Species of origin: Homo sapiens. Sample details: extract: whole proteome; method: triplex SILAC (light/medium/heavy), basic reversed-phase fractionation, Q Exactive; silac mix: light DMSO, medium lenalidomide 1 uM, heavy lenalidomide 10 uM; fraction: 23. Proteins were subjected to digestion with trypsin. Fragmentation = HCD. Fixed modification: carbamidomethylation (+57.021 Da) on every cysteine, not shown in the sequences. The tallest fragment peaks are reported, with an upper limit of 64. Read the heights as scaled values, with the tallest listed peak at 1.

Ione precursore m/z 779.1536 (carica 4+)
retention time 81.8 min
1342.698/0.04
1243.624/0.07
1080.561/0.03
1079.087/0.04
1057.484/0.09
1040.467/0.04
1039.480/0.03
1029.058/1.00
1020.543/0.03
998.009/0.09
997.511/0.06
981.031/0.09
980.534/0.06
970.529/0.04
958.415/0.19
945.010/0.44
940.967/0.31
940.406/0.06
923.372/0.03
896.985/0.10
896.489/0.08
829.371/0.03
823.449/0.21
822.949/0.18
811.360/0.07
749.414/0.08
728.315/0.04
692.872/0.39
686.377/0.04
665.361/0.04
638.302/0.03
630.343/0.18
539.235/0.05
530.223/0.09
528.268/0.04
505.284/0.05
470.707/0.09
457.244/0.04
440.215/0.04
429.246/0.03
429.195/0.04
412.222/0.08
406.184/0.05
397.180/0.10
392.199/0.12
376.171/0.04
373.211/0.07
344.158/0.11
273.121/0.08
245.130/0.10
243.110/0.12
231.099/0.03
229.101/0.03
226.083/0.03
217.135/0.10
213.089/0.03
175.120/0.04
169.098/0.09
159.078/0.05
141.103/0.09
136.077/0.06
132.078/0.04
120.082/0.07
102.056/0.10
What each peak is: 175.120 y1 +R, 692.872 y13^2, 749.414 y14^2 +L, 822.949 y15^2 +F, 896.489 y16^2 +F, 945.010 y17^2 +P, 630.343 y17^3, 980.534 y18^2 +A, 1029.058 y19^2 +P, 686.377 y19^3, 243.110 b2 +NQ, 530.223 b5 +GET, 829.371 b8 +PTT, 958.415 b9 +E, 1057.484 b10 +V, 1020.543 y19-NH3^2, 226.083 b2-NH3, 811.360 b8-H2O, 940.406 b9-H2O, 1039.480 b10-H2O, 1040.467 b10-NH3, 141.103 internal PA-CO, 159.078 internal AS, 169.098 internal PA, 213.089 internal ET-H2O, 217.135 internal PF-CO, 231.099 internal ET, 245.130 internal PF, 273.121 internal SAN, 392.199 internal PFF, 505.284 internal PFFL, 528.268 internal PTTEV, 102.056 immonium E, 120.082 immonium F, 823.449 y15^2 iso1, 896.985 y16^2 iso1, 981.031 y18^2 iso1
Putative IDs: {"NQGETPTTEVPAPFFLPASLSANNTPTRR": "90%"}
Mods: none
Molecular formula: C136H213N39O45
Calculated mass: 3112.5578 Da
Backbone bonds with an ion: 12 of 28
Protein: Cell division cycle protein 23 homolog (CDC23, Q9UJX2)
Protein's organism: Homo sapiens